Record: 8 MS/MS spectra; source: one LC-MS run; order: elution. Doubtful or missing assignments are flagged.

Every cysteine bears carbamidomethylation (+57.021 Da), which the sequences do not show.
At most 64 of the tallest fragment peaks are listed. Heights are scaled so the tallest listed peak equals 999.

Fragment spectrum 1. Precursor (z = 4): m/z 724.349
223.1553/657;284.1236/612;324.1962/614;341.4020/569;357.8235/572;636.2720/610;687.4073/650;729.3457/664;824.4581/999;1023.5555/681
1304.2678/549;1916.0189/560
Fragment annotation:
687.4073: y6
824.4581: y7
1023.5555: y10
284.1236: b3
636.2720: b7-18
Candidate sequences:
  GPEPSGEDQQQALEQFEGAAHSTPVRK with an M+1 precursor, 55%

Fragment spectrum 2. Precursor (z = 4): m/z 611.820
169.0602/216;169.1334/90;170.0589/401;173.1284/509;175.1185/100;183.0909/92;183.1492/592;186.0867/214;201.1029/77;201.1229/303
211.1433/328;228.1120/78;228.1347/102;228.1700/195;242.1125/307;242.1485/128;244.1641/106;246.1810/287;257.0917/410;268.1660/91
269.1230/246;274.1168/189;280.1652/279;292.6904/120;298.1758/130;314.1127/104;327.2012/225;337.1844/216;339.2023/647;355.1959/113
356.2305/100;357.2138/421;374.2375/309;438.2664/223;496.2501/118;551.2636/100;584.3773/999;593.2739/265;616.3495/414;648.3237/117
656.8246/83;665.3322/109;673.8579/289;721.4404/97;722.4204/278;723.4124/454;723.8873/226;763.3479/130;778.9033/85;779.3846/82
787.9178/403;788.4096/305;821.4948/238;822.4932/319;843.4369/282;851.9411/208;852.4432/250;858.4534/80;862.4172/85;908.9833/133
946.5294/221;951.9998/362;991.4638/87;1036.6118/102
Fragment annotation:
246.1810: y2
374.2375: y3
244.1641: y4^2
584.3773: y5
292.6904: y5^2
616.3495: y10^2
673.8579: y11^2
787.9178: y13^2
851.9411: y14^2
951.9998: y16^2
274.1168: b2
228.1700: y2-18
357.2138: y3-17
778.9033: y13-18^2
843.4369: y14-17^2
242.1125: SGP internal
268.1660: GPL internal
280.1652: PLS-18 internal
298.1758: PLS internal
339.2023: PLQ internal
355.1959: SGPL internal
438.2664: PLQV internal
852.4432: y14^2 isotope
Candidate sequences:
  WSGPLSLQEVDERPQHPLQVK with an M+1 precursor, 60%
  WSGPLSLQ(+0.98)EVDERPQHPLQVK, 20%

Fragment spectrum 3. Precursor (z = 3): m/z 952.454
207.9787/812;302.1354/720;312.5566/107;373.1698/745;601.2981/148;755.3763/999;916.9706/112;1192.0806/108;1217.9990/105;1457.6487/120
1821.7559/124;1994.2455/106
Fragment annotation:
601.2981: y7
755.3763: y9
1457.6487: y15
1821.7559: y18
1192.0806: y23^2
302.1354: b3
373.1698: b4
Candidate sequences:
  SDVAVPLTLHNYSDLESEEPGPGGGASR with an M+1 precursor, 80%
  SDVAVPLTLHN(+0.98)YSDLESEEPGPGGGASR, 5%

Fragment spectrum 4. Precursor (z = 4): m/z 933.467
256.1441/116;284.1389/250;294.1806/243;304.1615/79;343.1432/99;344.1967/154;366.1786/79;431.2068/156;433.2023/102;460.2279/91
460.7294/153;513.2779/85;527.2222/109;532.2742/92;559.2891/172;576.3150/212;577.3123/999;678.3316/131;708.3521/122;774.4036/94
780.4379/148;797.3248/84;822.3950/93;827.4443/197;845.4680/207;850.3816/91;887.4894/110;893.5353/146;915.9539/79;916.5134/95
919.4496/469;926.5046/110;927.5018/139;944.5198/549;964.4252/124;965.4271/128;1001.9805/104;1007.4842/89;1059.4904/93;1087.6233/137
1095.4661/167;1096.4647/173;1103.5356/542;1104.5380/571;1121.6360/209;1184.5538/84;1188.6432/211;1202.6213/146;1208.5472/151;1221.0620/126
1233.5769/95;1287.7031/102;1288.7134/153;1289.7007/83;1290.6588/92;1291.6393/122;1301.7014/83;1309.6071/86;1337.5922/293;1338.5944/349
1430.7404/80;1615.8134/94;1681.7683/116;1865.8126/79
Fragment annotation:
304.1615: y2
433.2023: y3
532.2742: y4
774.4036: y6
887.4894: y7
1087.6233: y9
1202.6213: y10
1301.7014: y11
1430.7404: y12
1615.8134: y14
915.9539: y16^2
1001.9805: y18^2
1059.4904: y19^2
1184.5538: y21^2
780.4379: b7
893.5353: b8
1121.6360: b10
Candidate sequences:
  IYPHGLVLLDLQSYDGDSQGQEVDSLLNKVEER with an M+1 precursor, 85%
  IYPHGLVLLDLQ(+0.98)SYDGDSQGQEVDSLLNKVEER, 15%
Chemical formula: C163H257N43O57; Backbone bonds with an ion: 17 of 32

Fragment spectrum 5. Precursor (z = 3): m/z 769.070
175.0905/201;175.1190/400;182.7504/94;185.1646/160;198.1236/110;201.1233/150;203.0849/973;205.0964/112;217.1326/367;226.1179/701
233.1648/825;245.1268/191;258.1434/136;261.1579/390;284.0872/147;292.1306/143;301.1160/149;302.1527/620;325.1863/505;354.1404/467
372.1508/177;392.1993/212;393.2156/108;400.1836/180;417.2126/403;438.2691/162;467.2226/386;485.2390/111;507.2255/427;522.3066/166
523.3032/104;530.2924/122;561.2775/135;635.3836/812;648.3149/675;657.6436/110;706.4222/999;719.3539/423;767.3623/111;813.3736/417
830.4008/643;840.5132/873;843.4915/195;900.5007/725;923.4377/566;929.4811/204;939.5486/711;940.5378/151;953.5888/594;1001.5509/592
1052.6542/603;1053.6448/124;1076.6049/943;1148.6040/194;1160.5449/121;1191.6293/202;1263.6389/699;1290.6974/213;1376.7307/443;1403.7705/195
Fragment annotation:
175.1190: y1
522.3066: y4
635.3836: y5
706.4222: y6
843.4915: y7
900.5007: y8
1001.5509: y9
1148.6040: y10
1263.6389: y11
1376.7307: y12
417.2126: b3
530.2924: b4
830.4008: b7
929.4811: b8
400.1836: b3-17
813.3736: b7-17
301.1160: GQD internal
Candidate sequences:
  (+26.02)-KFDLGQDVIDFTGHALALYR, 90%
Backbone bonds with an ion: 13 of 19

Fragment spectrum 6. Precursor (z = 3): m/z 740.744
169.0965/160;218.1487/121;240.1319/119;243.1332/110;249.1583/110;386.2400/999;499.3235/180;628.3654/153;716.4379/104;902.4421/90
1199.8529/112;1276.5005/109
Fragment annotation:
386.2400: b4
499.3235: b5
169.0965: b2-17
Candidate sequences:
  KGTVLCGPPPAVQNASPIGARK with an M+2 precursor, 55%
  LYNNITFEELGALLEIPAAK with an M+1 precursor, 15%

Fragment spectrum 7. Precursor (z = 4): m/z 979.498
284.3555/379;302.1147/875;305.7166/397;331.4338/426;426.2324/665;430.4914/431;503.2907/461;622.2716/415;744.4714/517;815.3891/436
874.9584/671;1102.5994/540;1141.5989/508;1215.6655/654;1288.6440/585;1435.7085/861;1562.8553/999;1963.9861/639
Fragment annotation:
503.2907: y4
744.4714: y6
1215.6655: y10
1562.8553: y13
874.9584: y14^2
1963.9861: y16
302.1147: b3-18
426.2324: PSLQ internal
Candidate sequences:
  TSMFPSLQYLVVNDNQISQWSFINELDKLQSLR with an M+1 precursor, 30%
  TSMFPSLQYLVVNDN(+0.98)QISQWSFINELDKLQSLR, 10%
  TSMFPSLQYLVVN(+0.98)DNQISQWSFINELDKLQSLR, 10%

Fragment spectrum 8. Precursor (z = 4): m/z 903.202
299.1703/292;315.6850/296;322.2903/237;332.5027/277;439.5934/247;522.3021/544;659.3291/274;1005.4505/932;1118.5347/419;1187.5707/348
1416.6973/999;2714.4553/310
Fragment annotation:
522.3021: y4
1005.4505: y8
1118.5347: y9
1416.6973: y13
659.3291: b6
299.1703: GQL internal
Candidate sequences:
  KLDTNSDGQLDFQEFLNLIGGLAIACHDSFLR with an M+2 precursor, 45%
  KLDTNSDGQLDFQEFLN(+0.98)LIGGLAIACHDSFLR with an M+1 precursor, 5%

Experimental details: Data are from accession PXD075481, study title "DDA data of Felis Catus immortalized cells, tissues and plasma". Taxonomy: Felis catus. Sample details: material: brain tissue; health: healthy. Peptides were produced with trypsin as the protease. Acquired on Q Exactive HF with HCD.